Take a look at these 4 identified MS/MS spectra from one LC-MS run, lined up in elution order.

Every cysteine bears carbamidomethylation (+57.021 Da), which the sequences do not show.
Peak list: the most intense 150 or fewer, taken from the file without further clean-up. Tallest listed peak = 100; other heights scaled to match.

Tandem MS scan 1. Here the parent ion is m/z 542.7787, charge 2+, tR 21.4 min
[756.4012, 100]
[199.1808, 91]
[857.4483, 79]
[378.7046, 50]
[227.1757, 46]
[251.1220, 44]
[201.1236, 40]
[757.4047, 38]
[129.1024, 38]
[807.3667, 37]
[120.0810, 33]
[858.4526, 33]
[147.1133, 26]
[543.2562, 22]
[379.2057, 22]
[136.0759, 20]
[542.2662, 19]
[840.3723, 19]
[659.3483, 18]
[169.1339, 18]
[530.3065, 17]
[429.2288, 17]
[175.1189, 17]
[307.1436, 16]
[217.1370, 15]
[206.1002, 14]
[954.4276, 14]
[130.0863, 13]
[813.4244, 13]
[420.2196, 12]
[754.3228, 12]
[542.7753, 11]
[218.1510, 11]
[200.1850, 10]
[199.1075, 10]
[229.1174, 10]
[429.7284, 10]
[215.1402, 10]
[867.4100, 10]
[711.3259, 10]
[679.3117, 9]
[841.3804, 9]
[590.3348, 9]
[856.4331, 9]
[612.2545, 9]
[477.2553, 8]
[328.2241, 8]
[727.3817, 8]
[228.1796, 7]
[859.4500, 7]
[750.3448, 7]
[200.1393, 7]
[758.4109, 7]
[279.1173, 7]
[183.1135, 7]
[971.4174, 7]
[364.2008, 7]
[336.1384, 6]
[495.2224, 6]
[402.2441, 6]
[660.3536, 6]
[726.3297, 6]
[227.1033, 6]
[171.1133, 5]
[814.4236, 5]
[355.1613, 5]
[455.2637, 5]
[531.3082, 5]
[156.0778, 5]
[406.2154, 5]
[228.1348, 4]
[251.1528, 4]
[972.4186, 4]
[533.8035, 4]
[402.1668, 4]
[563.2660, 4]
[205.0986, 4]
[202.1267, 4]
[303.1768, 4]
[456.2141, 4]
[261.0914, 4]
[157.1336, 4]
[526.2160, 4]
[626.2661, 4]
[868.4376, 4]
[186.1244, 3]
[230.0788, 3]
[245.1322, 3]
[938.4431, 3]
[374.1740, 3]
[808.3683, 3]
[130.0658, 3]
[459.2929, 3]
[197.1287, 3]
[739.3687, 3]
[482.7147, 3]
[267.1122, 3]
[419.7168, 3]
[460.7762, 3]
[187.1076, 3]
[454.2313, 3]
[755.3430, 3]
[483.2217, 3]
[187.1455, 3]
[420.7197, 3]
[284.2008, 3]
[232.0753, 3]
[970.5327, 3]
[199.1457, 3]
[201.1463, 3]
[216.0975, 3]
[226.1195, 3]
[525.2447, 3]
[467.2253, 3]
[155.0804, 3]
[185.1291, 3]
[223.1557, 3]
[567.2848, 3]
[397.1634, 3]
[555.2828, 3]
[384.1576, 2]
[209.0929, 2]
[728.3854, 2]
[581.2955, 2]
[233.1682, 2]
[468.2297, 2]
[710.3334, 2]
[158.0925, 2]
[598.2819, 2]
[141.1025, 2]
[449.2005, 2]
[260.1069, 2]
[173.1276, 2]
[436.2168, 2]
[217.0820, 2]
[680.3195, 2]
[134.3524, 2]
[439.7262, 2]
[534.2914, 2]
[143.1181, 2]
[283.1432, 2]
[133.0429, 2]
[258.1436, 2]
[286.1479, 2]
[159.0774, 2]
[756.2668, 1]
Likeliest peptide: DIEHMQIAK
Posterior probability: 90%
Elemental formula: C46H77N13O15S
Share of listed intensity explained: 16%
Backbone bonds with an ion: 7 of 8
Residues the ladder does not order: D1-I2
Marked peaks: 147.1133 y1, 218.1510 y2, 459.2929 y4, 590.3348 y5, 364.2008 y6^2, 856.4331 y7, 229.1174 b2, 495.2224 b4, 626.2661 b5, 754.3228 b6, 867.4100 b7, 938.4431 b8, 129.1024 y1-H2O, 130.0863 y1-NH3, 200.1393 y2-H2O, 419.7168 y7-H2O^2, 201.1236 a2, 467.2253 a4, 726.3297 a6, 542.7753 prec^2, 202.1267 a2 13C
Probable co-eluting peptide: LITPEQVQR [z=2] - 175.1189 y1, 227.1757 b2, 303.1768 y2, 328.2241 b3, 402.2441 y3, 530.3065 y4, 659.3483 y5, 756.4012 y6, 857.4483 y7, 970.5327 y8

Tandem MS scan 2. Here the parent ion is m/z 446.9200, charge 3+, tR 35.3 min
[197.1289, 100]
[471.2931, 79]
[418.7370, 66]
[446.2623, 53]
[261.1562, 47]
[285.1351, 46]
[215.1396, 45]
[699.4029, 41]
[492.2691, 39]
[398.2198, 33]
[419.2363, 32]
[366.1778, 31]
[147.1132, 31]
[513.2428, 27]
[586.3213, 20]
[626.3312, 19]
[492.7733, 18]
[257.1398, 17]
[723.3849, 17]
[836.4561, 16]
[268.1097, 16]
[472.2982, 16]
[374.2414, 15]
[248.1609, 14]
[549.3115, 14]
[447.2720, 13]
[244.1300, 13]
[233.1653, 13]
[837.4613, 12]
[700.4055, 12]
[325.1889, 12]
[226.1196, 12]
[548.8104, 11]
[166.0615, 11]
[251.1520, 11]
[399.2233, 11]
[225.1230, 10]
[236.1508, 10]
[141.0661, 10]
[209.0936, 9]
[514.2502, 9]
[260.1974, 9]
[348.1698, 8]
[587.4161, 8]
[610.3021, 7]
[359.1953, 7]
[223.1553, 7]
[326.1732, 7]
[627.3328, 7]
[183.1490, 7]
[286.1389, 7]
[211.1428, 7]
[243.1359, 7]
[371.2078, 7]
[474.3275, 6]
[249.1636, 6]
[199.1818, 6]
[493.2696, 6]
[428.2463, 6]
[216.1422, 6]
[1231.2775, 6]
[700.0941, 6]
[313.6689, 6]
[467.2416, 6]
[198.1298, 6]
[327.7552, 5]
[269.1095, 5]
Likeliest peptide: ELLFHLDPLNK
Posterior probability: 99%
Elemental formula: C63H99N15O17
Share of listed intensity explained: 66%
Backbone bonds with an ion: 9 of 10
Residues the ladder does not order: E1-L2
Marked peaks: 147.1132 y1, 261.1562 y2, 374.2414 y3, 471.2931 y4, 236.1508 y4^2, 586.3213 y5, 699.4029 y6, 836.4561 y7, 418.7370 y7^2, 492.2691 y8^2, 548.8104 y9^2, 243.1359 b2, 244.1300 y2-NH3, 225.1230 b2-H2O, 215.1396 a2, 183.1490 internal PL-CO, 211.1428 internal PL, 223.1553 internal HL-CO, 251.1520 internal HL, 257.1398 internal FH-CO, 285.1351 internal FH, 325.1889 internal PLN, 326.1732 internal LDP, 366.1778 internal HLD, 398.2198 internal LFH, 513.2428 internal FHLD, 216.1422 a2 13C, 286.1389 internal FH 13C, 399.2233 internal LFH 13C, 419.2363 y7^2 13C, 472.2982 y4 13C, 492.7733 y8^2 13C, 514.2502 internal FHLD 13C, 549.3115 y9^2 13C, 700.4055 y6 13C, 837.4613 y7 13C

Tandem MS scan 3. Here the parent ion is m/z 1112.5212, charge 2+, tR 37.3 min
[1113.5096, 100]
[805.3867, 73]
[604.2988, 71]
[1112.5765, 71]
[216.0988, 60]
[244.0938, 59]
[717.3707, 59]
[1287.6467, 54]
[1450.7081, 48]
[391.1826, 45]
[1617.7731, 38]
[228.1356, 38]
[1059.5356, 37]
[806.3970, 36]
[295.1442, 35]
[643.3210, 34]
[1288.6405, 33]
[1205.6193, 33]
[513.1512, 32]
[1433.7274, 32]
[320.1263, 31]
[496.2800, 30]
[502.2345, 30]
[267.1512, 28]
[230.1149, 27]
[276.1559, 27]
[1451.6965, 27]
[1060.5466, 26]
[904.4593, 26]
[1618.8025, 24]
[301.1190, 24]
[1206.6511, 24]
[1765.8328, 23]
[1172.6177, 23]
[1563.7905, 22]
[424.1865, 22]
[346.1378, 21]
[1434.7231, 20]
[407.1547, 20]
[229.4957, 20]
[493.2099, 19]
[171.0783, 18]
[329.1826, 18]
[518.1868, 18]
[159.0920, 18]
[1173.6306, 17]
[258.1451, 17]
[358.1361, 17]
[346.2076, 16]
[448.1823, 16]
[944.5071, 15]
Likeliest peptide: NENTDSLYDLDNIINVDEK
Posterior probability: 99%
Elemental formula: C93H146N24O39
Share of listed intensity explained: 37%
Backbone bonds with an ion: 11 of 18
Residues the ladder does not order: N1-E2, T4-S6, N12-I14, N15-V16, E18-K19
Marked peaks: 276.1559 y2, 391.1826 y3, 604.2988 y5, 944.5071 y8, 1059.5356 y9, 1172.6177 y10, 1287.6467 y11, 1450.7081 y12, 1563.7905 y13, 244.0938 b2, 358.1361 b3, 258.1451 y2-H2O, 216.0988 a2, 228.1356 internal NI, 1060.5466 y9 13C, 1173.6306 y10 13C, 1288.6405 y11 13C

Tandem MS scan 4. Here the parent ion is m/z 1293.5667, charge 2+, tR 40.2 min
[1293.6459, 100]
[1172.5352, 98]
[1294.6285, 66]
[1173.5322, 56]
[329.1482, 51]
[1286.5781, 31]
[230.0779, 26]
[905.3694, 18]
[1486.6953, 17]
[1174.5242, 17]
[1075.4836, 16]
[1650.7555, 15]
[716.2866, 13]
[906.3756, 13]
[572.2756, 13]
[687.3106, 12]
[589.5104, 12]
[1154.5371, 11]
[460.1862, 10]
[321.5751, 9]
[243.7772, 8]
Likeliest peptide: NDVMSFNEYSLNPGLSMDDFYK
Posterior probability: 90%
Elemental formula: C114H164N26O39S2
Share of listed intensity explained: 61%
Backbone bonds with an ion: 10 of 21
Residues the ladder does not order: N1-D2, S5-Y9, S10-L11, G14-L15, S16-M17, D19-K22
Marked peaks: 572.2756 y4, 687.3106 y5, 905.3694 y7, 1075.4836 y9, 1172.5352 y10, 1286.5781 y11, 1486.6953 y13, 230.0779 b2, 329.1482 b3, 460.1862 b4, 1154.5371 y10-H2O, 906.3756 y7 13C, 1173.5322 y10 13C

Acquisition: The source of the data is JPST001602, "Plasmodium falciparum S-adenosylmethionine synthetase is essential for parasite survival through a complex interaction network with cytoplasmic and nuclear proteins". Protein digestion was performed with trypsin. Ion dissociation was performed by HCD.